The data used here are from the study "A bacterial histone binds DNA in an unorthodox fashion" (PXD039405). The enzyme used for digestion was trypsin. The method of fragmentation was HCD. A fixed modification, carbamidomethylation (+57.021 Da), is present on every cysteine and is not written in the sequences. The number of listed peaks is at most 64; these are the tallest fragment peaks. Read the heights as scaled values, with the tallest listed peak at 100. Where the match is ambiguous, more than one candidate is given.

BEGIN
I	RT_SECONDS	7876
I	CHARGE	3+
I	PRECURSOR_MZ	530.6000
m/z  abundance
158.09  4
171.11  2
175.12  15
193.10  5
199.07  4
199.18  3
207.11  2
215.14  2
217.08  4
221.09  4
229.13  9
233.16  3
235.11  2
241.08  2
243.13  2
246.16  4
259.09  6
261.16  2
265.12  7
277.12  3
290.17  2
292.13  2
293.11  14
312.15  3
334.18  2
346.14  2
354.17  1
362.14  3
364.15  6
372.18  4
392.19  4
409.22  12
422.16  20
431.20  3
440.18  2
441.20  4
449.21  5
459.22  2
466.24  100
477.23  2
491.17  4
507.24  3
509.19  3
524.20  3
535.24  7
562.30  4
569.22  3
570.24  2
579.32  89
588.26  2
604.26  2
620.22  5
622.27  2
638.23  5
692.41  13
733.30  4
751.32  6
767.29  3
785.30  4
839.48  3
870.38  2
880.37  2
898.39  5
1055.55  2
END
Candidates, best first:
1) YEEISEFILGYAR (99%)
PTMs: none
Calculated monoisotopic mass: 1588.7773 Da
Precursor mass error: +0.5 ppm
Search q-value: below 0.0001
Protein: thymidine phosphorylase (pdp, Q6MGR7)
Precursor neutral mass: 1588.778 Da
Fragment ions: 466.24 [y4]; 579.32 [y5]; 422.16 [b3]; 175.12 [y1]; 293.11 [b2]; 692.41 [y6]; 409.22 [y3]; 229.13 [y2-17]; 265.12 [a2]; 535.24 [b4]; 364.15 [int(SEF)]; 259.09 [int(EE)]; 751.32 [b6]; 449.21 [y4-17]; 898.39 [b7]; 193.10 [int(GY-28)]; 562.30 [y5-17]; 217.08 [int(SE)]; 733.30 [b6-18]; 221.09 [int(GY)]; 246.16 [y2]; 392.19 [y3-17]; 199.07 [int(SE-18)]; 158.09 [y1-17]; 372.18 [int(EEI)]; 233.16 [int(FI-28)]; 839.48 [y7]; 277.12 [int(EF)]; 507.24 [a4]; 290.17 [y5^2+]; 346.14 [int(SEF-18)]; 334.18 [int(LGY)]; 880.37 [b7-18]; 477.23 [int(ISEF)]; 604.26 [b5-18]; 215.14 [int(EI-28)]; 622.27 [b5]; 261.16 [int(FI)]; 235.11 [int(YA)]; 207.11 [int(YA-28)]; 1055.55 [y9]; 292.13 [int(GYA)]; 241.08 [int(EE-18)]; 171.11 [int(LG)]; 243.13 [int(EI)]; 354.17 [int(EEI-18)]